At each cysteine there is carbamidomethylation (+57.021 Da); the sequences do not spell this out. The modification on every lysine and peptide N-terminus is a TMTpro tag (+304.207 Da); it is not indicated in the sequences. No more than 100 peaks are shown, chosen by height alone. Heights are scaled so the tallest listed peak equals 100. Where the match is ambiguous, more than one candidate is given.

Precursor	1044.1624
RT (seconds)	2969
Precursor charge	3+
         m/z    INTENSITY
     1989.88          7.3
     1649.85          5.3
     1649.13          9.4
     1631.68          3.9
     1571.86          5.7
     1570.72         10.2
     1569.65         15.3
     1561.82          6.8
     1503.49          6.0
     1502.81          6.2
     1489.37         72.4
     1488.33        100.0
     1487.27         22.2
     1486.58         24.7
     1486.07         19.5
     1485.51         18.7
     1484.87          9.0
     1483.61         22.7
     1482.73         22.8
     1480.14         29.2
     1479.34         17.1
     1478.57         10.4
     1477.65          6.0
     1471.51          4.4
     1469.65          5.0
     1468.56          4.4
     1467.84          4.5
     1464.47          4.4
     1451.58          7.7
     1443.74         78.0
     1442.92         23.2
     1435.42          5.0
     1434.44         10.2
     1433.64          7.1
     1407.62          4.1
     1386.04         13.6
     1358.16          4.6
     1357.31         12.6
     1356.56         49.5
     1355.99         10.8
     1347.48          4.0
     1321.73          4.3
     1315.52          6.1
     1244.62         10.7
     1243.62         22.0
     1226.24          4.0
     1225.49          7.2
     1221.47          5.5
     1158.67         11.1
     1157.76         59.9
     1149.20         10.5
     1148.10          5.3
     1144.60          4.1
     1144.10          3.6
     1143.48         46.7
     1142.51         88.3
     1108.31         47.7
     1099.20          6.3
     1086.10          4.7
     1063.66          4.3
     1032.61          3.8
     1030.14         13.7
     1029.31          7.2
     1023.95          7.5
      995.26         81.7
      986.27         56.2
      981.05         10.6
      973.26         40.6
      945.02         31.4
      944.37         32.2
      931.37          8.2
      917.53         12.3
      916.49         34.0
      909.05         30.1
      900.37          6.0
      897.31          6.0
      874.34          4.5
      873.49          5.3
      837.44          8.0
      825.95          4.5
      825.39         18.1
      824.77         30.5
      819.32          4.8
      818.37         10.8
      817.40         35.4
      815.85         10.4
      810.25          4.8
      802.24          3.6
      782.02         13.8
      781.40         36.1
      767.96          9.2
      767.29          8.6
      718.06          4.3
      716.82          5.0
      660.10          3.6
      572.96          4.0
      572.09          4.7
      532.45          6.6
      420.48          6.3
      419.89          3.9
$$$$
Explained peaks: 817.40 = y7+ | 916.49 = y8+ +V | 1142.51 = y10+ +PE | 1243.62 = y11+ +T | 1482.73 = y14+ +PAA | 1569.65 = y15+ +S | 1356.56 = y26++ | 837.44 = b5+ | 1063.66 = b7+ +PE | 532.45 = b7++ | 660.10 = b10++ +TGP | 716.82 = b11++ +N | 1561.82 = b12+ +E | 781.40 = b12++ | 824.77 = b13++ +S | 873.49 = b14++ +P | 909.05 = b15++ +A | 944.37 = b16++ +A | 995.26 = b17++ +T | 1108.31 = b19++ +PE | 1157.76 = b20++ +V | 1386.04 = b24++ | 1478.57 = b26++ +DA | 815.85 = b13-H2O++ | 1434.44 = b25-H2O++ | 818.37 = y7+ 13C | 1143.48 = y10+ 13C | 1244.62 = y11+ 13C | 1483.61 = y14+ 13C | 1570.72 = y15+ 13C
Top hit: DSSSRPETGPNESPAATPEVPTEEDAR
Conf.: 99%
Close rivals: nothing close
Modifications: only the fixed ones | Molecular formula: C122[13C]7H205N35[15N]2O53 | Share of listed intensity explained: 46% | Protein: Retinol-binding protein 3 (Rbp3, P49194) | Protein positions: 394-420 | Species: Mus musculus | Precursor neutral mass: 3129.465 Da

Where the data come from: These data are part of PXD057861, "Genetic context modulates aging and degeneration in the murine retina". Sample species: Mus musculus. Recorded for this sample: material: retina; mixed conditions: nine mouse strains at 4, 12 and 18 months, both sexes, plus pooled carrier channel. The protease here was trypsin. The spectra come from Orbitrap Eclipse, and fragmentation was by CID. Fragment tolerance: 0.5 m/z.